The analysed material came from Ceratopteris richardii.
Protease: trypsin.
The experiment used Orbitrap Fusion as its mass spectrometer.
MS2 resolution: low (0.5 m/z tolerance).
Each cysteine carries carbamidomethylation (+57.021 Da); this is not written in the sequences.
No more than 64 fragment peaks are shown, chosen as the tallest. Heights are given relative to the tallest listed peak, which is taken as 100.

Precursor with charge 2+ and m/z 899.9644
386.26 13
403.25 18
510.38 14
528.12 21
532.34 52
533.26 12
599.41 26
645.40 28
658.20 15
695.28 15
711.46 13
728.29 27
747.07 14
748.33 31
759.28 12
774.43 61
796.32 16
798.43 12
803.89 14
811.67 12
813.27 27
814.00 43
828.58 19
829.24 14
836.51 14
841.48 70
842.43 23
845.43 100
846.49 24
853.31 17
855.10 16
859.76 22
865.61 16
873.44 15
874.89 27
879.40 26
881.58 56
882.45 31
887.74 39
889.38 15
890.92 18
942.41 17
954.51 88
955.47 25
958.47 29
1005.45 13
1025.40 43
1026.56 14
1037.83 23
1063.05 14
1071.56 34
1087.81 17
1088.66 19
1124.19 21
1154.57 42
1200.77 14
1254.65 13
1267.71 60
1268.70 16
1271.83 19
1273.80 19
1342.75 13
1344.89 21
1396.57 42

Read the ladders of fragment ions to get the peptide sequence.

A neutral mass of 1797.914 Da follows from the precursor at m/z 899.9644 with charge 2+.

The y series goes from the C-terminus, and its starting value is water plus a proton (19.018):
y 403.25: +384.23 = an open gap
y 532.34: +129.09 = E
y 645.40: +113.06 = L/I
y 774.43: +129.03 = E
y 845.43: +71.00 = A
y 958.47: +113.04 = L/I
y 1071.56: +113.09 = L/I
y 1200.77: +129.21 = E
y 1271.83: +71.06 = A
y 1342.75: +70.92 = A
Delta mass, final y ion to intact peptide (MH+): 456.17 = an open gap

b ions: N-terminus first, starting mass one proton (1.007):
b 528.12: +527.11 = an open gap
b 599.41: +71.29 = A
b 728.29: +128.88 = E
b 841.48: +113.19 = L/I
b 954.51: +113.03 = L/I
b 1025.40: +70.89 = A
b 1154.57: +129.17 = E
b 1267.71: +113.14 = L/I
b 1396.57: +128.86 = E
Gap between the last b ion and the whole peptide (MH+, less water): 384.34 = an open gap

The steps fix [456.17 Da]AAELLAELE[384.23 Da], where a mass stands for residues that they leave open. Each L may be isoleucine.

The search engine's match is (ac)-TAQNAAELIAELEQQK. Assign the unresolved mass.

- (ac)-TAQN: calculated 456.197, observed 456.17
- QQK: calculated 384.212, observed 384.23
Whole peptide: calculated 1797.911 Da, measured 1797.914.

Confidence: 99%
Peak assignments:
| m/z | ion |
|---|---|
| 386.26 | y3-17 |
| 403.25 | y3 |
| 528.12 | b5 |
| 532.34 | y4 |
| 533.26 | y4 iso1 |
| 599.41 | b6 |
| 645.40 | y5 |
| 728.29 | b7 |
| 774.43 | y6 |
| 828.58 | y15^2 |
| 841.48 | b8 |
| 842.43 | b8 iso1 |
| 845.43 | y7 |
| 846.49 | y7 iso1 |
| 890.92 | p-18^2 |
| 954.51 | b9 |
| 955.47 | b9 iso1 |
| 958.47 | y8 |
| 1025.40 | b10 |
| 1026.56 | b10 iso1 |
| 1071.56 | y9 |
| 1154.57 | b11 |
| 1200.77 | y10 |
| 1254.65 | y11-17 |
| 1267.71 | b12 |
| 1268.70 | b12 iso1 |
| 1271.83 | y11 |
| 1342.75 | y12 |
| 1396.57 | b13 |